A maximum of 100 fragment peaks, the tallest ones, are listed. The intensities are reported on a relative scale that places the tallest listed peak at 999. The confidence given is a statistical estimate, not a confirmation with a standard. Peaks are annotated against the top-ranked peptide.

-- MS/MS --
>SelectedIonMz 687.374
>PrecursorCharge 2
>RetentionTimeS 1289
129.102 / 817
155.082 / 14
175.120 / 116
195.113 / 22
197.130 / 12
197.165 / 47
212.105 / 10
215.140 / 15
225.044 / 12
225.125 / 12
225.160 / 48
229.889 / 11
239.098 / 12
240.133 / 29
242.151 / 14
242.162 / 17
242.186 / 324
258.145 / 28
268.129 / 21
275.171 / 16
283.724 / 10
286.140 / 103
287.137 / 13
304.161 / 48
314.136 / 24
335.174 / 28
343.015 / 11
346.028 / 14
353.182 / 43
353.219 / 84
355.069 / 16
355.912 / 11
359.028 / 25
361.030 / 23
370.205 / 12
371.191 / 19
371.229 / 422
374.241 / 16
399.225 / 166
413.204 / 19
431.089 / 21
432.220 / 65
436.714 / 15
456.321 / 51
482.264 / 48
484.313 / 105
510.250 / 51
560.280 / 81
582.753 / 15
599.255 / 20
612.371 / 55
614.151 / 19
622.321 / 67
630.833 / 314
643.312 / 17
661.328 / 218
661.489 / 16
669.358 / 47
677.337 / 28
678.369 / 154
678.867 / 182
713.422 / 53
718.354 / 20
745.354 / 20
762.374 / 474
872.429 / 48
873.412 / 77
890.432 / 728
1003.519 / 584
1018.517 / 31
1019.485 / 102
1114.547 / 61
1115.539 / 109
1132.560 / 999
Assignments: 175.120 (y1) | 304.161 (y2) | 432.220 (y3) | 560.280 (y4) | 661.328 (y5) | 762.374 (y6) | 890.432 (y7) | 1003.519 (y8) | 1132.560 (y9) | 630.833 (y10²⁺) | 242.186 (b2) | 371.229 (b3) | 484.313 (b4) | 612.371 (b5) | 713.422 (b6) | 287.137 (y2-NH3) | 643.312 (y5-H2O) | 745.354 (y6-NH3) | 872.429 (y7-H2O) | 873.412 (y7-NH3) | 436.714 (y7-H2O²⁺) | 1114.547 (y9-H2O) | 1115.539 (y9-NH3) | 622.321 (y10-NH3²⁺) | 225.160 (b2-NH3) | 353.219 (b3-H2O) | 399.225 (b7-NH3²⁺) | 456.321 (a4) | 678.369 (precursor-H2O²⁺) | 678.867 (precursor-NH3²⁺) | 240.133 (int(KE-H2O)) | 242.151 (int(IQ)) | 258.145 (int(KE)) | 353.182 (int(EIQ-H2O)) | 371.191 (int(EIQ))
Interpretation: LKEIQTTQQER 99%
Modified residues: none
Intensity explained: 77%
Backbone bonds with an ion: 10 of 10
Protein: Mitotic checkpoint serine/threonine-protein kinase BUB1 beta (BUB1B, O60566)
Protein positions: 453-463

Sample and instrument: Species of origin: Homo sapiens. Peptides were produced with trypsin as the protease. Fragmentation = HCD.